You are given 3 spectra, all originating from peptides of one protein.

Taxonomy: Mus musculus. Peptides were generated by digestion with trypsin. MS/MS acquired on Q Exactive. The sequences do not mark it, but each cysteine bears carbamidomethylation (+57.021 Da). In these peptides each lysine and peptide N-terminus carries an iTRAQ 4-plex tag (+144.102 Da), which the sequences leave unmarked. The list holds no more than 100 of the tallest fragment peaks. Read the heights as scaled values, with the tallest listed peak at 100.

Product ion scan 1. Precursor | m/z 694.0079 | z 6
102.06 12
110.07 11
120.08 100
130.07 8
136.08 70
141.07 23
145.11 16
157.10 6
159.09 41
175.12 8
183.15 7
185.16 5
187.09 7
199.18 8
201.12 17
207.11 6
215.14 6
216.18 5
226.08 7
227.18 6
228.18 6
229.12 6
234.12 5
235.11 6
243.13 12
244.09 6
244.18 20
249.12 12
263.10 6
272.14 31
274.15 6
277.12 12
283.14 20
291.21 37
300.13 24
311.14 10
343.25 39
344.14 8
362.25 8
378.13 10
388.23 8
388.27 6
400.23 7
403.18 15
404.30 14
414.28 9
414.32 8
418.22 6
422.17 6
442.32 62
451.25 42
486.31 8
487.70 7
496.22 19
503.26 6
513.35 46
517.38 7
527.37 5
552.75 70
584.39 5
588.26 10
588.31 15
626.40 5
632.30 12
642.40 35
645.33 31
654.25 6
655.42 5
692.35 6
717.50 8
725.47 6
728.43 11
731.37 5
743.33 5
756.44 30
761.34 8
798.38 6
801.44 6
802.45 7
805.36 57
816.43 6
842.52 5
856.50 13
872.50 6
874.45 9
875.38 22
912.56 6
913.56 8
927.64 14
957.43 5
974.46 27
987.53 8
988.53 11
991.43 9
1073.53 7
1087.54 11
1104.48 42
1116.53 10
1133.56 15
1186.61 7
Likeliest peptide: VVVAENFDDIVNEEDKDVLIEFYAP(+15.99)WCGHCK
Match probability: 0.85
Could also be: something unlisted, 0.15
Peak annotations: {"291.21": "y1", "451.25": "y2", "588.31": "y3", "645.33": "y4", "805.36": "y5", "403.18": "y5++", "991.43": "y6", "496.22": "y6++", "1104.48": "y7", "552.75": "y7++", "588.26": "y8++", "743.33": "y10++", "244.18": "b1", "343.25": "b2", "442.32": "b3", "513.35": "b4", "642.40": "b5", "756.44": "b6", "1133.56": "b9", "487.70": "y6-NH3++", "1116.53": "b9-NH3", "216.18": "a1", "414.32": "a3", "199.18": "internal-LI-CO", "201.12": "internal-DI-CO", "207.11": "internal-YA-CO", "215.14": "internal-IE-CO", "226.08": "internal-EN-H2O", "227.18": "internal-LI", "229.12": "internal-DI", "235.11": "internal-YA", "243.13": "internal-IE", "244.09": "internal-EN", "249.12": "internal-EF-CO", "263.10": "internal-FD", "272.14": "internal-P(+15.99)W-CO", "277.12": "internal-EF", "283.14": "internal-FY-CO", "300.13": "internal-P(+15.99)W", "311.14": "internal-FY", "344.14": "internal-DDI", "378.13": "internal-FDD", "388.23": "internal-DK", "503.26": "internal-DKD", "632.30": "internal-EDKD", "654.25": "internal-P(+15.99)WCGH", "102.06": "E immonium", "110.07": "H immonium", "120.08": "F immonium", "136.08": "Y immonium", "159.09": "W immonium", "145.11": "intact tag"}

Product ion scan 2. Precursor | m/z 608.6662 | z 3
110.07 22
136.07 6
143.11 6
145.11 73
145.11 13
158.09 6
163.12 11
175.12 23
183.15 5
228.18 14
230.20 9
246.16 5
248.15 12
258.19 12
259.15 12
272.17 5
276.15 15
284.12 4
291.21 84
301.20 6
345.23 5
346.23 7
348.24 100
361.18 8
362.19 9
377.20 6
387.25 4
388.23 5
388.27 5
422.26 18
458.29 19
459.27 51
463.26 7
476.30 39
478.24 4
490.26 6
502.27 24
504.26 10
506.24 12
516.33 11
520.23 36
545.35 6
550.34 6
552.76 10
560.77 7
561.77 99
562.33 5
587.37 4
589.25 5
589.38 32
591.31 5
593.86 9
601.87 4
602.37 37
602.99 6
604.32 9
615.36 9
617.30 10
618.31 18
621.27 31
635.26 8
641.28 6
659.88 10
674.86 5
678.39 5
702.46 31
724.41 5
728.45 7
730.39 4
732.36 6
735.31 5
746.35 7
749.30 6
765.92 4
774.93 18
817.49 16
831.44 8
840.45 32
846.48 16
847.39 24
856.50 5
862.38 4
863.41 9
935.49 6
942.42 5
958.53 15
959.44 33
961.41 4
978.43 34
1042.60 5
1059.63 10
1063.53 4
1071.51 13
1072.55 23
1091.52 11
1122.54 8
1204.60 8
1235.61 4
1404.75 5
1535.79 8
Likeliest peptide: MTEDNKDLIQGK
Match probability: 0.99
Peak annotations: {"291.21": "y1", "348.24": "y2", "476.30": "y3", "589.38": "y4", "702.46": "y5", "817.49": "y6", "545.35": "y7++", "602.37": "y8++", "659.88": "y9++", "724.41": "y10++", "774.93": "y11++", "276.15": "b1", "377.20": "b2", "506.24": "b3", "621.27": "b4", "735.31": "b5", "504.26": "b6++", "1122.54": "b7", "561.77": "b7++", "1235.61": "b8", "618.31": "b8++", "674.86": "b9++", "458.29": "y3-H2O", "459.27": "y3-NH3", "593.86": "y8-NH3++", "765.92": "y11-H2O++", "552.76": "b7-H2O++", "248.15": "a1", "478.24": "a3", "602.99": "parent-NH3+++", "387.25": "internal-NK", "388.23": "internal-KD", "502.27": "internal-DNK", "615.36": "internal-NKDL", "617.30": "internal-DNKD", "145.11": "intact tag"}

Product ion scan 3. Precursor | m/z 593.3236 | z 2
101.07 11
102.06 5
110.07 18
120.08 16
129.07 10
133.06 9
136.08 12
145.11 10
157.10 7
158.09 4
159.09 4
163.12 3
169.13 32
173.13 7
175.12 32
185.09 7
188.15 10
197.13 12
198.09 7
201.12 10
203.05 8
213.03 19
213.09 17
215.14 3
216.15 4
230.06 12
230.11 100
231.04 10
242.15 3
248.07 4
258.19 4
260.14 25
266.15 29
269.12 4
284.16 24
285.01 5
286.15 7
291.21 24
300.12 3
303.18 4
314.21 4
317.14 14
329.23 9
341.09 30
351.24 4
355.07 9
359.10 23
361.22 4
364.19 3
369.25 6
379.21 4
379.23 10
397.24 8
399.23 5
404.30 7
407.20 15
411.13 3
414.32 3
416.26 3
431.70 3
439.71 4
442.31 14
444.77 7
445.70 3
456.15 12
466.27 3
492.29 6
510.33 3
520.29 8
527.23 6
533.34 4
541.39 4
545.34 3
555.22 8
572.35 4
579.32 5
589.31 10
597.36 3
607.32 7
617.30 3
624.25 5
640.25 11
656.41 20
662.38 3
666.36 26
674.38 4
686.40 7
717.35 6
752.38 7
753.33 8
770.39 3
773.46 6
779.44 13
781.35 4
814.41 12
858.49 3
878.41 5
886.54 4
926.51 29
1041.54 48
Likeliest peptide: DFISYLQR
Match probability: 0.99
Peak annotations: {"175.12": "y1", "303.18": "y2", "416.26": "y3", "579.32": "y4", "666.36": "y5", "779.44": "y6", "926.51": "y7", "260.14": "b1", "407.20": "b2", "520.29": "b3", "607.32": "b4", "770.39": "b5", "158.09": "y1-NH3", "286.15": "y2-NH3", "399.23": "y3-NH3", "589.31": "b4-H2O", "752.38": "b5-H2O", "379.21": "a2", "492.29": "a3", "364.19": "internal-ISY", "101.07": "Q immonium", "120.08": "F immonium", "136.08": "Y immonium", "145.11": "intact tag"}

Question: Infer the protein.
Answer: Protein disulfide-isomerase A3 (Pdia3, P27773).

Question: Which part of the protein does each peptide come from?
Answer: MTEDNKDLIQGK (247-258), VVVAENFDDIVNEEDKDVLIEFYAPWCGHCK (380-410), DFISYLQR (475-482).

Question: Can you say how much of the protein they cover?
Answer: 10%, that is 51 of 505 residues.